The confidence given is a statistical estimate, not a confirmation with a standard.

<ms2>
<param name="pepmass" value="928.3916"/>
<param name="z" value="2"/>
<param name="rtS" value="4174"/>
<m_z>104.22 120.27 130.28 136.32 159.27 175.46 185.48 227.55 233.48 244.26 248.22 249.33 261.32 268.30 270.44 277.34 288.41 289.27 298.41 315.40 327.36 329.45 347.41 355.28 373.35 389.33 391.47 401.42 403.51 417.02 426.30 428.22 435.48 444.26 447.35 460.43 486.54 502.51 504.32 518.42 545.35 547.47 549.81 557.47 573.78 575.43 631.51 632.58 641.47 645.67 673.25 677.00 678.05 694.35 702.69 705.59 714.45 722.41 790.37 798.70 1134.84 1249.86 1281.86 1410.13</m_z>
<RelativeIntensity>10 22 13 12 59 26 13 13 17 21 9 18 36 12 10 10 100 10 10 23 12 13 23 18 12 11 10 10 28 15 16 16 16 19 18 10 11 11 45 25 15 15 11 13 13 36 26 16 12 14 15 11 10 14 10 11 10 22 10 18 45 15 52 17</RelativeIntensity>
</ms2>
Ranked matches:
1. MEWGAFGDNGC(+57.02)LDDIR: medium
2. MEWGAFGDNGC(+57.02)LDDLR: very low
Leucine and isoleucine cannot be told apart here.
Neutral mass: 1854.769 Da
Ions assigned, assuming the first: 175.46 = y1+ | 288.41 = y2+ | 403.51 = y3+ | 518.42 = y4+ | 631.51 = y5+ | 1134.84 = y10+ | 1281.86 = y11+ | 641.47 = y11++ | 677.00 = y12++ | 705.59 = y13++ | 798.70 = y14++ | 261.32 = b2+ | 447.35 = b3+ | 504.32 = b4+ | 575.43 = b5+ | 722.41 = b6+ | 270.44 = y2-H2O+ | 557.47 = b5-H2O+ | 547.47 = a5+ | 120.27 = imm(F) | 159.27 = imm(W)

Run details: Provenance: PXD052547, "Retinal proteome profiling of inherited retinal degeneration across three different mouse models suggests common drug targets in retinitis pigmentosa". Organism of origin: Mus musculus. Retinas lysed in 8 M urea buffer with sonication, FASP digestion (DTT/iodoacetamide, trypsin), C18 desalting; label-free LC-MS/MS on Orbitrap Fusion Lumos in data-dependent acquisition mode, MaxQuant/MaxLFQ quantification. The sample: material: retina; genotype: RhoP23H/WT heterozygous; health: retinitis pigmentosa model (autosomal dominant). The peptides result from digestion with trypsin. Measured on Orbitrap Fusion Lumos (HCD). Expect fragment mass errors of up to 0.5 m/z.